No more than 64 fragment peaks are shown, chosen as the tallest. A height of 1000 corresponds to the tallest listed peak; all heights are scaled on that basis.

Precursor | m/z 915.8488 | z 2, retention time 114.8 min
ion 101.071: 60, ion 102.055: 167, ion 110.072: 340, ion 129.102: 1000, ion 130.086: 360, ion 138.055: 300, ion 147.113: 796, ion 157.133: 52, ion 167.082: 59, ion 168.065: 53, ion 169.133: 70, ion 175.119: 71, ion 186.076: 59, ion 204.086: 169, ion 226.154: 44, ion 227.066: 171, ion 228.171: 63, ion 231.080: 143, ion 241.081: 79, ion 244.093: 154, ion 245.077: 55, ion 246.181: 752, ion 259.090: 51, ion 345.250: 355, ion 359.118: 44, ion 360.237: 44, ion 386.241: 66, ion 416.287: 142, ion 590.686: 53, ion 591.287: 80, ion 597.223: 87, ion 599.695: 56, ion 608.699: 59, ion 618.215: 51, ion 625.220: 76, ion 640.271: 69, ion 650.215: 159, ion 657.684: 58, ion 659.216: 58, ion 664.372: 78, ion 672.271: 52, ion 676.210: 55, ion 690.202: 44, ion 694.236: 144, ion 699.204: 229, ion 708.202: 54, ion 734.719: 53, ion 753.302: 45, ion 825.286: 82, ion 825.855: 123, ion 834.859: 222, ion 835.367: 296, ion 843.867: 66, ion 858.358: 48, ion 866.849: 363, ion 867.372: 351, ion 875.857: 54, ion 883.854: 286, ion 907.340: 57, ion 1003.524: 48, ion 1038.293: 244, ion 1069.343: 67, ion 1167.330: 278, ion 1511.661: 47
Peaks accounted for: y1 (147.11) | y2 (246.18) | y3 (345.25) | y4 (416.29) | y6 (664.37) | y11^2 (672.27) | b2 (245.08) | b5 (625.22) | b8 (1038.29) | b9 (1167.33) | b10^2 (657.68) | b11^2 (708.20) | y1-18 (129.10) | y1-17 (130.09) | y2-18 (228.17) | y11-64^2 (640.27) | b2-18 (227.07) | b6-98 (694.24) | b7-98 (825.29) | b9-98 (1069.34) | b10-98^2 (608.70) | b11-98^2 (659.22) | b11-18^2 (699.20) | b12-18^2 (734.72) | a1 (102.06) | a5 (597.22) | p-64^2 (883.85) | p-17^2 (907.34) | DQ internal (244.09) | DQD internal (359.12) | Q immonium (101.07) | H immonium (110.07)
Likeliest peptide: [+42.0106]-SDQDHS[+79.9663]MDEM[+15.9949]TAVVK (prob. 99%)
Modified residues: acetylation on the N-terminus, phosphorylation on S6 and oxidation on M10 | Share of listed intensity explained: 65% | Backbone bonds with an ion: 10 of 14 | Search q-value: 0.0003 | Protein: Transcription factor Sp1 (SP1, P08047) | Position in protein: 2-16

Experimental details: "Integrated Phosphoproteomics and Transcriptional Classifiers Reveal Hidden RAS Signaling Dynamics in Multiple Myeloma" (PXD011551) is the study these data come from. Species sampled: Homo sapiens. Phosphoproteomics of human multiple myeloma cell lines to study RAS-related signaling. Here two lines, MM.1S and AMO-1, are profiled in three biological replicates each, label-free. Conditions of this sample: health: multiple myeloma; strain: AMO-1; extract: phosphopeptide enrichment (Fe3+-IMAC). Proteins were subjected to digestion with trypsin. Fragmentation was carried out by HCD, with Q Exactive Plus as the instrument.